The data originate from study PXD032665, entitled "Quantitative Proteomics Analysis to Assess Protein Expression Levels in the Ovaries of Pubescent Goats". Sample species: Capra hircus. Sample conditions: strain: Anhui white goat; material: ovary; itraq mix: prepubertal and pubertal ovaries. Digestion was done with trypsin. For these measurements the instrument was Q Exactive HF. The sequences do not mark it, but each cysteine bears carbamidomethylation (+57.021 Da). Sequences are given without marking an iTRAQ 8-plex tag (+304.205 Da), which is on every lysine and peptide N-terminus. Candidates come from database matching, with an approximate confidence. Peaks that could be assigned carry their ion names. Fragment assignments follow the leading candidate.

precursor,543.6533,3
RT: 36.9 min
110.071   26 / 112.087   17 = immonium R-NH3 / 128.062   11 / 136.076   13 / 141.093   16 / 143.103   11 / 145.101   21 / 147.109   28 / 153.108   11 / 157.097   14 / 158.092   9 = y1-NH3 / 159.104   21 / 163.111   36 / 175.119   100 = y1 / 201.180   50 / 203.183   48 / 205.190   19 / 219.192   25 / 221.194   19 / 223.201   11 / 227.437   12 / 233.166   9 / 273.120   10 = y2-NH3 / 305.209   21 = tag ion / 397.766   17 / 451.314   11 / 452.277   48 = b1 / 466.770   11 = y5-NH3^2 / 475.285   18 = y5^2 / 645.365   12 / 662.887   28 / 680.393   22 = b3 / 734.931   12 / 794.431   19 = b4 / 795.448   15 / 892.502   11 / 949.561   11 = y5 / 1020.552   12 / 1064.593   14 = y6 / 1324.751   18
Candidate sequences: {"FIDNLKDR": "98%"}
Calculated mass: 1627.9507 Da
Mass error: -7.8 ppm
Matched intensity: 36%
Cleavages seen: 5 of 7
Stretches of unproven order: L5-D7